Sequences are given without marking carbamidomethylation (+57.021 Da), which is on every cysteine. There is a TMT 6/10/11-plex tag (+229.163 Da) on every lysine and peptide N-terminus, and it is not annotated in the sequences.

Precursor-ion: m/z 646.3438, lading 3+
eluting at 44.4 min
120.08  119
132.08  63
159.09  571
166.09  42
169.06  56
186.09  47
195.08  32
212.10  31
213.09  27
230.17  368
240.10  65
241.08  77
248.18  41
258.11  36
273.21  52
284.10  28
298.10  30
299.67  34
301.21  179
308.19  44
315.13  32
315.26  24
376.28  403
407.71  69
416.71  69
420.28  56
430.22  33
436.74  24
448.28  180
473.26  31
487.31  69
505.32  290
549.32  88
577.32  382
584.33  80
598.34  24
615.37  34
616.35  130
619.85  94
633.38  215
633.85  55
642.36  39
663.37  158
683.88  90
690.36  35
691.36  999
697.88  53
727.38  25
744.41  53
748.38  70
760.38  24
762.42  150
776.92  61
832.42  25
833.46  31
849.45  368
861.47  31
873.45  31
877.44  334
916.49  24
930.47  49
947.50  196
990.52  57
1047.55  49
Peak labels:
376.28  y1
505.32  y2
633.38  y3
762.42  y4
947.50  y6
301.21  b1
448.28  b2
577.32  b3
691.36  b4
877.44  b5
990.52  b6
1047.55  b7
487.31  y2-H2O
615.37  y3-H2O
616.35  y3-NH3
308.19  y3-H2O^2+
744.41  y4-H2O
873.45  y5-NH3
436.74  y5-H2O^2+
930.47  y6-NH3
273.21  a1
420.28  a2
549.32  a3
663.37  a4
849.45  a5
186.09  int GQ
240.10  int QE-H2O
258.11  int QE
315.13  int GQE
120.08  Imm-F
159.09  Imm-W
230.17  cleaved tag
Shortlist:
1) AFENWLGQEQEK (confident, 99%)
Chemical formula: C82[13C]8H135N19[15N]2O26
Matched intensity: 80%
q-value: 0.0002
Residues whose order the peaks leave open: none

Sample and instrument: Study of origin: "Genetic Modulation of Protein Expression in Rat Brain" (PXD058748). organism=Rattus norvegicus. Experimental condition: material: whole brain. Enzyme used for proteolysis: trypsin. Tandem mass spectra were obtained on Orbitrap Fusion by means of HCD fragmentation.